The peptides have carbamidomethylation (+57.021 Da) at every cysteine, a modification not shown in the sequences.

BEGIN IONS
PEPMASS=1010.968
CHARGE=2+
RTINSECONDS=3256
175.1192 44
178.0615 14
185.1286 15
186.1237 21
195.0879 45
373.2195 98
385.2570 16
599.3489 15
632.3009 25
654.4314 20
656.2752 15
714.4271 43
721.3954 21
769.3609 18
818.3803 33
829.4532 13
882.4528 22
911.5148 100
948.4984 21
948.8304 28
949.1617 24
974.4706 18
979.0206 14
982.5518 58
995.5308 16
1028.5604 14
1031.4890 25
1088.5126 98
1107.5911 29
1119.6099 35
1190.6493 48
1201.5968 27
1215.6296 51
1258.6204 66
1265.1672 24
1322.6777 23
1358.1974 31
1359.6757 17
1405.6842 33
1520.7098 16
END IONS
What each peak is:
| m/z | ion |
|---|---|
| 175.1192 | y1 +R |
| 373.2195 | y3 +PT |
| 632.3009 | y6 +SGD |
| 818.3803 | y7 +W |
| 974.4706 | y9 +GV |
| 1031.4890 | y10 +G |
| 1088.5126 | y11 +G |
| 1201.5968 | y12 +L |
| 1258.6204 | y13 +G |
| 1405.6842 | y14 +F |
| 1520.7098 | y15 +D |
| 185.1286 | b2 +LA |
Proposed sequence: LANDSDFGLGGGVWSGDPTR (firm)
Calculated mass: 2019.9286 Da
Intensity explained: 38%
Bonds covered: 12 of 19
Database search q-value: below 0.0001
Protein match: Aldehyde dehydrogenase (FRAAL4196, Q0RI34)
Stretches of unproven order: L1-A2, N3-S5, G12-V13, S15-D17, P18-T19

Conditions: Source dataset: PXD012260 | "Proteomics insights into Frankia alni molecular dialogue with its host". Taxonomy: Frankia alni ACN14a. The sample: strain: ACN14a. Digestion: trypsin. Spectra were acquired on Q Exactive.